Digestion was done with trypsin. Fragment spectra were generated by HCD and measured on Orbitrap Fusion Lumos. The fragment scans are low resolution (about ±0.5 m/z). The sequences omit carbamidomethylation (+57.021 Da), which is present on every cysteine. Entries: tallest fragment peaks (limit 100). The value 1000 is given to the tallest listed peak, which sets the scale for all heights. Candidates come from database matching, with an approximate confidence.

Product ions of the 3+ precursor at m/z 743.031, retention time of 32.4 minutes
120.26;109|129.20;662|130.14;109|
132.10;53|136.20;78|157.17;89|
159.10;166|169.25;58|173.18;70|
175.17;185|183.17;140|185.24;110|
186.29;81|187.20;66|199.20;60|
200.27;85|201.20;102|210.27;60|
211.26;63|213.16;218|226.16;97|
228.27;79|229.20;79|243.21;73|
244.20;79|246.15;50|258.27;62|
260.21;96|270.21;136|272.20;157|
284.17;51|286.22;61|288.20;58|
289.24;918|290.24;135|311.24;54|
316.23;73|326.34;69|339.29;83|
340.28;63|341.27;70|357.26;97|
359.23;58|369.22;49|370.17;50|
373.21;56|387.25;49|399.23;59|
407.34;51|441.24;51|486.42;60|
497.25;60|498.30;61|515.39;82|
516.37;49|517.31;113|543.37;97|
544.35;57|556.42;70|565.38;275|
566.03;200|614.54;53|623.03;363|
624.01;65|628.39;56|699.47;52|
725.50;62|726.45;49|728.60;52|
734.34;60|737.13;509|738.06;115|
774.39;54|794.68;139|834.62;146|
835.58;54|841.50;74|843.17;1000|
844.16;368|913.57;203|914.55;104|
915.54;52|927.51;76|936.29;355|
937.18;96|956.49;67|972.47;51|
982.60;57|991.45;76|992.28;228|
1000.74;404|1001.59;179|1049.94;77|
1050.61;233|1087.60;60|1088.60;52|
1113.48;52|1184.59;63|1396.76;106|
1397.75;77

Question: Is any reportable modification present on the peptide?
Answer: Negative.

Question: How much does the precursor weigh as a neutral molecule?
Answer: That works out to 2226.071 Da: (m/z − 1.00728) × 3.

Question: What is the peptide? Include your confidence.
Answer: KVEWPDLDDAQRQELDNR
P(correct): 99%

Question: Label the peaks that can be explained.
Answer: 157.17 y1-18 | 159.10 W immonium | 175.17 y1 | 200.27 a2 | 210.27 b2-18 | 211.26 b2-17 | 228.27 b2 | 272.20 b4^2+ or y2-17 | 289.24 y2 | 339.29 b3-18 | 357.26 b3 | 515.39 a4 | 517.31 y4 | 543.37 b4 | 565.38 y9^2+ | 623.03 y10^2+ | 628.39 y5-18 | 774.39 y6 | 794.68 y13^2+ | 843.17 y14^2+ | 913.57 y7-17 | 914.55 y7-17 isotope | 936.29 y15^2+ | 1000.74 y16^2+ | 1049.94 y17^2+

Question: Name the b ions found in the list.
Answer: b2, b3 and b4.

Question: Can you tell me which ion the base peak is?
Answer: m/z 843.17 is due to y14^2+, that is, the last 14 residues (PDLDDAQRQELDNR), charge 2+.